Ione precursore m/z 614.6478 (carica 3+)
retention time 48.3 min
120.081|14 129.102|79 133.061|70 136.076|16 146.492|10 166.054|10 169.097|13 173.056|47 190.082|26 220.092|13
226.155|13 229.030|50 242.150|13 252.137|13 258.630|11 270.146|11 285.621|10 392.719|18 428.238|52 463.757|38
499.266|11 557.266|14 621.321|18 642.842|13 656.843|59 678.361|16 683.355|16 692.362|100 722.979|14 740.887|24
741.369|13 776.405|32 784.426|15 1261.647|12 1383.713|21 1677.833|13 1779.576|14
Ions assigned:
- y1, 133.06
- y2, 190.08
- b2, 226.16
- b11^2, 621.32
- b12^2, 656.84
- b13, 1383.71
- b13^2, 692.36
- b14^2, 740.89
- b15^2, 776.41
- y2-NH3, 173.06
- b13-H2O^2, 683.36
- internal PA, 169.10
- internal PAT, 270.15
- Y immonium, 136.08
Top hit: KPVWYAGRDPAAAPATGN
Est. probability: 0.90
Close rivals: nothing close
Share of listed intensity explained: 50%
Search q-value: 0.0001
From protein: 2-oxoglutarate dehydrogenase complex component E1 (OGDH, Q02218)
Observed mass: 1840.922 Da
Residues whose order the peaks leave open: K1-P2, V3-A11

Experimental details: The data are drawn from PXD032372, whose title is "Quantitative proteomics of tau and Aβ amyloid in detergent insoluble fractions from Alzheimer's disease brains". The sample under study is from Homo sapiens. Recorded for this sample: material: frontal cortex; clinical group: Alzheimer's disease. Digestion enzyme: Lys-N. Instrument: Orbitrap Eclipse, HCD.